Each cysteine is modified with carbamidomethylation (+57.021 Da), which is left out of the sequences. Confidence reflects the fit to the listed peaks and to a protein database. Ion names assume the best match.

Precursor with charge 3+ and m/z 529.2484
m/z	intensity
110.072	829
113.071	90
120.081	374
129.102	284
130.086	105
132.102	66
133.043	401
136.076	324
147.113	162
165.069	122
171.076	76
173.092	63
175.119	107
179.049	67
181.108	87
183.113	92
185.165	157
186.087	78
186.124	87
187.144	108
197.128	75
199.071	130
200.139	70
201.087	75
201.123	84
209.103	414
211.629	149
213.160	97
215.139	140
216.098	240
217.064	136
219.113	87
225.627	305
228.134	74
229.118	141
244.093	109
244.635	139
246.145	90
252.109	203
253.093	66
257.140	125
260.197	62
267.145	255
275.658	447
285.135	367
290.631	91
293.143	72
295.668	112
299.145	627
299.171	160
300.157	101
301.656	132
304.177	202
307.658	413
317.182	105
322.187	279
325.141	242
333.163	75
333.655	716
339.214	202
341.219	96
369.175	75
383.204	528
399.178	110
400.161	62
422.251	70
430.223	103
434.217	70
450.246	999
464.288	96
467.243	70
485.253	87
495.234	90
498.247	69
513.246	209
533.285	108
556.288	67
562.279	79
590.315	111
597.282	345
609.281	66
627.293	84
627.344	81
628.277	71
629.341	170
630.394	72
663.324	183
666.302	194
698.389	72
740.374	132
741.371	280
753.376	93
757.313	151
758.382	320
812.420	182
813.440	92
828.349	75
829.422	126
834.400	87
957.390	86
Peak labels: y1+ = 132.102 | y2+ = 246.145 | y3+ = 383.204 | y5+ = 629.341 | y6+ = 758.382 | y7+ = 829.422 | y8++ = 495.234 | b2+ = 209.103 | b3+ = 322.187 | b4+ = 450.246 | b4++ = 225.627 | b5+ = 597.282 | b5++ = 299.145 | b6+ = 757.313 | b7+ = 828.349 | b8+ = 957.390 | y2-H2O+ = 228.134 | y2-NH3+ = 229.118 | y4-NH3+ = 513.246 | y6-H2O+ = 740.374 | b3-H2O+ = 304.177 | b5-CH4SO+ = 533.285 | b5-NH3++ = 290.631 | a2+ = 181.108 | a4+ = 422.251 | internal-AEV = 300.157 | internal-FHN = 399.178 | internal-VFHN = 498.247 | imm H = 110.072 | imm F = 120.081 | imm C(cam) = 133.043
Putative IDs:
  HALQM(ox)CAEVFHNL - 99%
Mods: oxidation on M5
Matched intensity: 44%
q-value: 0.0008
Protein match: Enolase (eno, A3DBQ5)
Protein positions: 180-192
Neutral mass: 1584.723 Da
Cleavage: one end was not made by the enzyme

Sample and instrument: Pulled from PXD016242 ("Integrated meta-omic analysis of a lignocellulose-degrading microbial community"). Sample conditions: organism: SEM1b microbial consortium (Ruminiclostridium thermocellum, Coprothermobacter proteolyticus, Methanothermobacter thermautotrophicus and others); material: cells from culture; medium: spruce cellulose medium; time: 38 h. Enzyme: trypsin. Which instrument and fragmentation? Q Exactive and HCD.